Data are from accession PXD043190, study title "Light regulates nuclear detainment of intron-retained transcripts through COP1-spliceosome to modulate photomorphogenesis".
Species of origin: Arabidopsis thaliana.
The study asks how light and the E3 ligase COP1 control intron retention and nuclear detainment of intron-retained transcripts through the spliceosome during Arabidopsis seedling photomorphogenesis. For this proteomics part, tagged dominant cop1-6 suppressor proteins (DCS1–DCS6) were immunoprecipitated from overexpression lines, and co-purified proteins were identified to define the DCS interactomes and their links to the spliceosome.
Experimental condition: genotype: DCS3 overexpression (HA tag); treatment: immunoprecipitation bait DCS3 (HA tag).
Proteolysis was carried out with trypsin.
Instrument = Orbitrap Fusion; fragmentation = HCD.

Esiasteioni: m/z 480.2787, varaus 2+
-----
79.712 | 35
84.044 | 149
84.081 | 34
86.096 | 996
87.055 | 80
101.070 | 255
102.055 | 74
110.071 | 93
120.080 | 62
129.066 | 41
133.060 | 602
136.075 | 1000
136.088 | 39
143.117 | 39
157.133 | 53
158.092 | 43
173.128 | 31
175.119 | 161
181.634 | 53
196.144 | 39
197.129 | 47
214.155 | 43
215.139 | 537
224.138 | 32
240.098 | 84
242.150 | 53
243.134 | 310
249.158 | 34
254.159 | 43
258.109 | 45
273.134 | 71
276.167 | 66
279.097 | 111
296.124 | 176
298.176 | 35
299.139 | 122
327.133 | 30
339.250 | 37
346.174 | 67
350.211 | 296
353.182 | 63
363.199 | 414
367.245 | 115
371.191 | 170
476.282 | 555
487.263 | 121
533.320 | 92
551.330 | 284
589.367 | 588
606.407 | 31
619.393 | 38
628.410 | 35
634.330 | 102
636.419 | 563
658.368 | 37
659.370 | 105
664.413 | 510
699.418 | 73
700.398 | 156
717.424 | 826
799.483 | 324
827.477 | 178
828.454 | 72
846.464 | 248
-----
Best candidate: LEQLLSTR (99%)
Molecular formula: C41H74N12O14
Theoretical neutral mass: 958.5447 Da
Explained intensity: 54%
Bonds covered: 7 of 7
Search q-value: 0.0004
Precursor neutral mass: 958.543 Da
Stretches of unproven order: none
Assignments:
84.044 immonium E-H2O
86.096 immonium L/I
101.070 immonium Q
102.055 immonium E
158.092 y1-NH3
175.119 y1
214.155 int(QL-CO)
215.139 a2
240.098 int(EQ-H2O)
242.150 int(QL)
243.134 b2
258.109 int(EQ)
276.167 y2
346.174 y3-NH3
350.211 y6-H2O 2+
353.182 b3-H2O
363.199 y3
371.191 b3
476.282 y4
589.367 y5
699.418 y6-H2O
700.398 y6-NH3
717.424 y6
828.454 y7-H2O
846.464 y7